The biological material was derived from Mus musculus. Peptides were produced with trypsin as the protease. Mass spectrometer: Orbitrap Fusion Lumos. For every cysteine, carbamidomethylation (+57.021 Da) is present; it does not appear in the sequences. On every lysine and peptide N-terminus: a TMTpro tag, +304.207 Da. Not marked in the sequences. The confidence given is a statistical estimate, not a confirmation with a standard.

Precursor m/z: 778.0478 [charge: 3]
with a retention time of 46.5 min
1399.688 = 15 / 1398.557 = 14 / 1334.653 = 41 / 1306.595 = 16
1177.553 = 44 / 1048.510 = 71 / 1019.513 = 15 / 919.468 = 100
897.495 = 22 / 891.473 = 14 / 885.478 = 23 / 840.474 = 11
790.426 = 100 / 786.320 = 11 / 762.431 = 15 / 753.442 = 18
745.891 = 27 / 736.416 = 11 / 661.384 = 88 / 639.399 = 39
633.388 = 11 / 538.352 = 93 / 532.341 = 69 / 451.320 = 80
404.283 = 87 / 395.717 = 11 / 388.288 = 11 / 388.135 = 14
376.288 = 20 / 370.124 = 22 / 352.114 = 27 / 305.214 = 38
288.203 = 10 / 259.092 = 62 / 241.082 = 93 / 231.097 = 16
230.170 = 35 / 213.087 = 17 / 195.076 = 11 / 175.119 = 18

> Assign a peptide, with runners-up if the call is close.
VQEEEEEEEGSNTSK
Chance of being right: 0.99
Other contenders: n/a

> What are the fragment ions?
- b4, 790.426
- b5, 919.468
- y2, 538.352
- int. EE-H2O, 241.082
- b3, 661.384
- b1, 404.283
- y1, 451.320
- b6, 1048.510
- b2, 532.341
- int. EE, 259.092
- b7, 1177.553
- y3, 639.399
- intact tag, 305.214
- y6, 897.495
- int. EEE-H2O, 370.124
- a1, 376.288
- y4, 753.442
- int. EE-CO, 231.097
- b8, 1306.595
- a4, 762.431
- int. EEE, 388.135
- a5, 891.473
- y5, 840.474
- a3, 633.388
- y4-NH3, 736.416

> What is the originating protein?
Choline/ethanolamine transporter FLVCR2 (Flvcr2, Q91X85), residues 528 to 542.

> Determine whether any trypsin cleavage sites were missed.
Zero.

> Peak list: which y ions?
y1, y2, y3, y4, y5 and y6.